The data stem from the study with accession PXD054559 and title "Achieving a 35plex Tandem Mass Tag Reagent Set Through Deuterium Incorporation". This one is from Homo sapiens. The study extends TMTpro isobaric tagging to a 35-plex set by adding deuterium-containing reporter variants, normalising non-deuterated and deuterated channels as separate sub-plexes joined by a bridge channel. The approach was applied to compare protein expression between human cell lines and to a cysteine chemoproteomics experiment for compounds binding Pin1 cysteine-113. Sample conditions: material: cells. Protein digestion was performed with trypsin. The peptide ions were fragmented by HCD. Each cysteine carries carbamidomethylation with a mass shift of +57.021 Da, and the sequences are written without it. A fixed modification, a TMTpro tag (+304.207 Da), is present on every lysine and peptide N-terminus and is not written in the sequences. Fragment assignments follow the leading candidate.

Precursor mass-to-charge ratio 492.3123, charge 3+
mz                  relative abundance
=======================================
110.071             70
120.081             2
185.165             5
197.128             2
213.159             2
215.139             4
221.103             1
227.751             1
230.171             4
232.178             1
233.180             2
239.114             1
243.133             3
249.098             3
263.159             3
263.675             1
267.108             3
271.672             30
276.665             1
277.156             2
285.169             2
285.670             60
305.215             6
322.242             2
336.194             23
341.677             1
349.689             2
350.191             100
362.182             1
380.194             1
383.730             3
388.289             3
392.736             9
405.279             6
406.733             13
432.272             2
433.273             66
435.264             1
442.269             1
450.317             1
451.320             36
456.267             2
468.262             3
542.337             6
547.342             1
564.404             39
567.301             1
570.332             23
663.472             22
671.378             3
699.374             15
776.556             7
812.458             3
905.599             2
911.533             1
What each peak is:
110.071,immonium H
185.165,IV-CO internal
213.159,IV internal
215.139,EI-CO internal
239.114,HE-CO internal
243.133,EI internal
249.098,HE-H2O internal
267.108,HE internal
276.665,b(2)-H2O++
277.156,b(2)-NH3++
285.670,b(2)++
305.215,whole tag
341.677,b(3)-NH3++
350.191,b(3)++
362.182,HEI-H2O internal
380.194,HEI internal
405.279,a(1)
406.733,b(4)++
433.273,b(1)
451.320,y(1)
456.267,b(5)++
542.337,a(2)
564.404,y(2)
570.332,b(2)
663.472,y(3)
671.378,a(3)
699.374,b(3)
776.556,y(4)
812.458,b(4)
905.599,y(5)
911.533,b(5)
Best candidate: QHEIVLK
Certainty: firm, 99%
Theoretical neutral mass: 1473.9164 Da
Explained intensity: 83%
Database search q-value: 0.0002
Organism: Homo sapiens
Observed mass: 1473.915 Da
Residues whose order the peaks leave open: none